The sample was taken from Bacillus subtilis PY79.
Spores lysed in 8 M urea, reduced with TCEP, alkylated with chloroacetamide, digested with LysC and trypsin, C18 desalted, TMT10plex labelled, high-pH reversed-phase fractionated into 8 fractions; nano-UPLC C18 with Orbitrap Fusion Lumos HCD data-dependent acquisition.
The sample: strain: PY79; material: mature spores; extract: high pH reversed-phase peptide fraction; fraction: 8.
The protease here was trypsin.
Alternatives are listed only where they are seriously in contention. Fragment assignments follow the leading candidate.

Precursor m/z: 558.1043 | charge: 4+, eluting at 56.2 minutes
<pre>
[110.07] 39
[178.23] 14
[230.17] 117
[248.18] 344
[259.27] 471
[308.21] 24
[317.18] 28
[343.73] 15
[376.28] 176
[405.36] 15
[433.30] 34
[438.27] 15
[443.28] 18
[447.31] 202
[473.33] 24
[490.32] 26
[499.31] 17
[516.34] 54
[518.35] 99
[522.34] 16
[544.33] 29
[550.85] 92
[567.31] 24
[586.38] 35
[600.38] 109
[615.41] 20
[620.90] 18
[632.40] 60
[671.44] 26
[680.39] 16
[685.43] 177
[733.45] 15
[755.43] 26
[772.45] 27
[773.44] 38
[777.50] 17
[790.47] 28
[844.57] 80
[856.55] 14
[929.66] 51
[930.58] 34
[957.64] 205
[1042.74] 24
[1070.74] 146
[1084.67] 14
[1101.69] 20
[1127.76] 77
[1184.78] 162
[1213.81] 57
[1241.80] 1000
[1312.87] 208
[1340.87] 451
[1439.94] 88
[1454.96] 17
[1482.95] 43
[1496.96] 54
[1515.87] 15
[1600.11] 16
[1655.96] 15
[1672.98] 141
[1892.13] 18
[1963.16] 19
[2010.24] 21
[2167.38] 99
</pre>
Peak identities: 1241.80 is b9 | 1340.87 is b10 | 447.31 is y2 | 376.28 is y1 | 1184.78 is b8 | 1070.74 is b6 | 230.17 is tag ion | 518.35 is y3 | 1439.94 is b11 | 844.57 is b4 | 1127.76 is b7 | 632.40 is y4 | 1213.81 is a9 | 1496.96 is b12 | 773.44 is y6-NH3 | 790.47 is y6 | 772.45 is y6-H2O | 1042.74 is a6 | 733.45 is y5
Candidate peptides:
  [TMT6plex]-GK[TMT6plex]VTIIGGGVVGTNAAK[TMT6plex] - 99%
Explained intensity: 52% | Bond coverage: 12 of 16 | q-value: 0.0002 | Protein: Alanine dehydrogenase (ald, Q08352)